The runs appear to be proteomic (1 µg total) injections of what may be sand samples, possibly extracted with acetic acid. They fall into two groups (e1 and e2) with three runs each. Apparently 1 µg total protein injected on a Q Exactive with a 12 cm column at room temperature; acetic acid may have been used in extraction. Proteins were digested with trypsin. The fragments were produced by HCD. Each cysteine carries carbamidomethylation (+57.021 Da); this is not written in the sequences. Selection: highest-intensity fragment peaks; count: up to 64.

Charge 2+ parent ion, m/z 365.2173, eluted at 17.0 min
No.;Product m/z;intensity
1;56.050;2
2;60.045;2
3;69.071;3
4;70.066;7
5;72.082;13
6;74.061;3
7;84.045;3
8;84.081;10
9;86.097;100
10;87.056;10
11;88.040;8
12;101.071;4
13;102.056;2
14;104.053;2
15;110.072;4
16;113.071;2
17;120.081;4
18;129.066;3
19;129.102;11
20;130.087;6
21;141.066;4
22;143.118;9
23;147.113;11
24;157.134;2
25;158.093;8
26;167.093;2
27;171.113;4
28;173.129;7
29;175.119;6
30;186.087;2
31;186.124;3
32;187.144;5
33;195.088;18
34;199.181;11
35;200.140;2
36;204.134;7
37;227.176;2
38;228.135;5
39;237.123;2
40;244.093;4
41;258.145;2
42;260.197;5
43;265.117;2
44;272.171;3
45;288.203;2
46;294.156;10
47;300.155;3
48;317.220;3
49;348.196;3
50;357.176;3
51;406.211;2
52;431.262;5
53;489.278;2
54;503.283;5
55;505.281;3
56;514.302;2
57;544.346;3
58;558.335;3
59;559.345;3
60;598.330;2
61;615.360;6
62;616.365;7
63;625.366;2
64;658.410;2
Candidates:
- NAINGIK | 45%
- GIQNLGK | 10%
- NALNLGK | 5%
More than one peptide fits the precursor and some of the fragments.
Neutral mass: 728.420 Da
Peak assignments (best match): {"imm K-NH3": 84.081, "imm L/I": 86.097, "a1": 87.056, "y1-H2O": 129.102, "y1-NH3": 130.087, "y1": 147.113, "a2": 158.093, "b2": 186.087, "y2": 260.197, "y3": 317.220, "y4": 431.262, "y5": 544.346}